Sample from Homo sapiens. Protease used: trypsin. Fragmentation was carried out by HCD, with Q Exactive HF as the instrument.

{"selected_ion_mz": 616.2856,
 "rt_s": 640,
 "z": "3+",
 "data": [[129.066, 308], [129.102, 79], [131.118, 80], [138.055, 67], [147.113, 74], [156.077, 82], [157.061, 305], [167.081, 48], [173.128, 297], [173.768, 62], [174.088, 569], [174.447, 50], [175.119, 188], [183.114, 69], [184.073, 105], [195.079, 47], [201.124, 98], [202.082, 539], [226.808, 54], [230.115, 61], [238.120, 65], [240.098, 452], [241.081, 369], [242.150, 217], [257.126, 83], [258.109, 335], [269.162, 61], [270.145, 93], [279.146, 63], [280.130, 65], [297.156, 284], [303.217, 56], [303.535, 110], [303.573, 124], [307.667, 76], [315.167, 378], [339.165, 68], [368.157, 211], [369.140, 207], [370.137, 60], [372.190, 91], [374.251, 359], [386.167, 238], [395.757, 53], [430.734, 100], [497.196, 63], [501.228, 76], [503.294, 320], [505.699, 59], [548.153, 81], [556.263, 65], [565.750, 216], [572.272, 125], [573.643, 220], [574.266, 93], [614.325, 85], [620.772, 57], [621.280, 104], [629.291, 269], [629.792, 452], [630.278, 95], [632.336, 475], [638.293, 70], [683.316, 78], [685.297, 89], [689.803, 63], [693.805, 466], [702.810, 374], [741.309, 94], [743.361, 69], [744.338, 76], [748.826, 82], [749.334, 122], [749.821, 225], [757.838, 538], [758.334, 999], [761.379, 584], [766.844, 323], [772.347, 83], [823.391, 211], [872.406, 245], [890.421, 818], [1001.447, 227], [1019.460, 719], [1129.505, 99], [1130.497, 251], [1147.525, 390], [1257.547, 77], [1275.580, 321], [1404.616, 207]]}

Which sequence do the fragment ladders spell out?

Precursor m/z 616.2856, charge 3+, neutral mass 1845.835 Da.

y series, read from the C-terminus, beginning at water plus a proton (19.018):
y1 147.113: +128.095 = K
y2 303.217: +156.104 = R
y3 374.251: +71.034 = A
y4 503.294: +129.043 = E
y5 632.336: +129.042 = E
y6 761.379: +129.043 = E
y7 890.421: +129.042 = E
y8 1019.460: +129.039 = E
y9 1147.525: +128.065 = Q
y10 1275.580: +128.055 = Q
y11 1404.616: +129.036 = E
Delta mass, final y ion to intact peptide (MH+): 442.23 = residues not identified by this step

The b ions, taken from the N-terminus, build up from a proton (1.007):
b2 202.082: +201.075 = tentatively N + S, order unknown
b3 315.167: +113.085 = L/I
b5 572.272: +257.105 = tentatively A + W, or E + Q, order unknown

The complement of y 1404.616 lies 128.07 from b 315.167: Q

These steps get as far as [201.075 Da]LQEQQEEEEEARK, leaving the gaps open. I and L are not distinguished.

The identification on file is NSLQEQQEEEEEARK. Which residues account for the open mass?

NS accounts for the 201.075 gap (calc. 201.075).
The whole peptide comes to 1845.834 Da, against 1845.835 measured.

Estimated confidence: 0.99
Interpreted peaks: 129.102 (y1-H2O) | 147.113 (y1) | 173.128 (internal-SL-CO) | 174.088 (a2) | 183.114 (internal-SL-H2O) | 184.073 (b2-H2O) | 201.124 (internal-SL) | 202.082 (b2) | 230.115 (internal-QE-CO) | 240.098 (internal-QE-H2O) | 242.150 (internal-LQ) | 257.126 (internal-QQ) | 258.109 (internal-QE) | 297.156 (b3-H2O) | 303.217 (y2) | 307.667 (y5-H2O++) | 315.167 (b3) | 368.157 (internal-QEQ-H2O) | 372.190 (y6-H2O++) | 374.251 (y3) | 386.167 (internal-QEQ) | 501.228 (y8-H2O++) | 503.294 (y4) | 565.750 (y9-NH3++) | 572.272 (b5) | 574.266 (y9++) | 614.325 (y5-H2O) | 629.291 (y10-H2O++) | 632.336 (y5) | 638.293 (y10++) | 693.805 (y11-H2O++) | 702.810 (y11++) | 743.361 (y6-H2O) | 757.838 (y12-H2O++) | 758.334 (y12-NH3++) | 761.379 (y6) | 766.844 (y12++) | 823.391 (y13++) | 872.406 (y7-H2O) | 890.421 (y7) | 1001.447 (y8-H2O) | 1019.460 (y8) | 1129.505 (y9-H2O) | 1130.497 (y9-NH3) | 1147.525 (y9) | 1275.580 (y10) | 1404.616 (y11)